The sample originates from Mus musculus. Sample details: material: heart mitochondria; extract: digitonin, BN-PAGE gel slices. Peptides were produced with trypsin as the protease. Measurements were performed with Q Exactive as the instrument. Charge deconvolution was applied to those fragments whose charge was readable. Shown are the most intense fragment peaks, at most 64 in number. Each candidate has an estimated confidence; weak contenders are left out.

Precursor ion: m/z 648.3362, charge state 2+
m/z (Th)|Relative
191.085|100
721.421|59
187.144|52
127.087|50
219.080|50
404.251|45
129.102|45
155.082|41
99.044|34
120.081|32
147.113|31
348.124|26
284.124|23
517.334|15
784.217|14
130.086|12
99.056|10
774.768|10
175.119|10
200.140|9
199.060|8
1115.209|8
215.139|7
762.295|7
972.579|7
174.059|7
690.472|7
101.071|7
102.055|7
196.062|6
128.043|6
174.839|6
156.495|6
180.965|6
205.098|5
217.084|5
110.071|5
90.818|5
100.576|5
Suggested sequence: M(+15.99)AENLGFLGSLK - high
Modified residues: oxidation on M1
Monoisotopic mass: 1294.6591 Da
Mass error: -1.0 ppm
Bond coverage: 6 of 11
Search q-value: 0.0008
Organism: Mus musculus
Neutral mass: 1294.658 Da
Residues the ladder does not order: M1-A2, N4-L5, G6-F7, G9-L11
Fragment matches:
- 147.11: y1
- 404.25: y4
- 517.33: y5
- 721.42: y7
- 219.08: b2
- 348.12: b3
- 129.10: y1-18
- 130.09: y1-17
- 155.08: b2-64
- 284.12: b3-64
- 191.09: a2
- 205.10: int(GF)
- 102.06: immonium E
- 120.08: immonium F